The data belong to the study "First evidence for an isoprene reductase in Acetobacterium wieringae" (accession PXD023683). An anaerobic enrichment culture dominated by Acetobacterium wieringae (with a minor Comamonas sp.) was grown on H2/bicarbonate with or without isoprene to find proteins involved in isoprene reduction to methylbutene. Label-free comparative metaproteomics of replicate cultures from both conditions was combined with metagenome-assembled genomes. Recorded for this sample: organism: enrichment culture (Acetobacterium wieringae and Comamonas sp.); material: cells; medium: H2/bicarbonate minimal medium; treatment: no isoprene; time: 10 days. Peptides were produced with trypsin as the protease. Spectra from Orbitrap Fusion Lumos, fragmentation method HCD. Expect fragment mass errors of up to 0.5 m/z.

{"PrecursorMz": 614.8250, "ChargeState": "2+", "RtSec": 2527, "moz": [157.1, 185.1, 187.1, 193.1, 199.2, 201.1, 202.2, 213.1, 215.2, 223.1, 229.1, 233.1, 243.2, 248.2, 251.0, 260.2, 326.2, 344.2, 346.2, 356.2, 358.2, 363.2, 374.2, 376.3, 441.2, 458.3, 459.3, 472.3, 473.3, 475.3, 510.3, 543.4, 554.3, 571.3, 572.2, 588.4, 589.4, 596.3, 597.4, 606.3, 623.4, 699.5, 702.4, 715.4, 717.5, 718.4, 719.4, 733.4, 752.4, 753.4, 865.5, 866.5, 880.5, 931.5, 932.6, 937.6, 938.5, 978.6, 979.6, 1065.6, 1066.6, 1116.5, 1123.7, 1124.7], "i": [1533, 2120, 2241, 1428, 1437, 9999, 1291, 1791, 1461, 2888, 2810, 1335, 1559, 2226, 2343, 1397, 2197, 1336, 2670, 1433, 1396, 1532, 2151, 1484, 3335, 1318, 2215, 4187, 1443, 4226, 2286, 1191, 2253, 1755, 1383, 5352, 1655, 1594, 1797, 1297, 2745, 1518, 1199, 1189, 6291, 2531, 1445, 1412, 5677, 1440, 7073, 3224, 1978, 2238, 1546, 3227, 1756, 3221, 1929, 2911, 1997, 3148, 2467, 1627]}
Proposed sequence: YSILEIFDTK
Estimated probability: 99%
Mods: none
Chemical formula: C58H89N11O18
Matched intensity: 29%
Bonds covered: 8 of 9
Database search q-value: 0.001
Neutral mass: 1227.635 Da
Order taken from the database: T9-K10
Interpreted peaks: a2 223.1, b2-H2O 233.1, y2 248.2, b2 251.0, b3-H2O 346.2, y3 363.2, b4-H2O 459.3, y4 510.3, y5 623.4, y6 752.4, y6 iso1 753.4, y7 865.5, y8 978.6, y8 iso1 979.6, y9 1065.6, y9 iso1 1066.6